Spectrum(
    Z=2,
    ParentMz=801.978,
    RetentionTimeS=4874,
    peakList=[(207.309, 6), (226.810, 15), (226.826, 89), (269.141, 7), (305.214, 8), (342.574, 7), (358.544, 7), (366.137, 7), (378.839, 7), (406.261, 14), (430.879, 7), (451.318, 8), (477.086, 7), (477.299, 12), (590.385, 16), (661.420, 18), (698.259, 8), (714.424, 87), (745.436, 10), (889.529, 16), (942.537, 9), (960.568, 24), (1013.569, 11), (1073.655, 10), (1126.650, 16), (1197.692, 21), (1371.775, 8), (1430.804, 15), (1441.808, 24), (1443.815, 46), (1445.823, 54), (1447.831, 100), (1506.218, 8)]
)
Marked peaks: 714.424 (y6), 942.537 (y8 +ID), 1013.569 (y9 +A), 1126.650 (y10 +L), 1197.692 (y11 +A), 406.261 (b1 +(+304.21)-T), 477.299 (b2 +A), 590.385 (b3 +L), 661.420 (b4 +A), 889.529 (b6 +ID), 960.568 (b7 +A), 1073.655 (b8 +I), 305.214 (intact tag)
ID: (+304.21)-TALAIDAIINQR
Assignment confidence: 0.99
Lower-ranked matches: none found
Mods: a TMTpro tag on the N-terminus | Formula: C64[13C]7H124N18[15N]2O21 | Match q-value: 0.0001 | Precursor neutral mass: 1601.941 Da | Stretches of unproven order: I5-D6, I9-R12

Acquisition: Proteins were subjected to digestion with trypsin. The spectra were recorded on Orbitrap Fusion Lumos.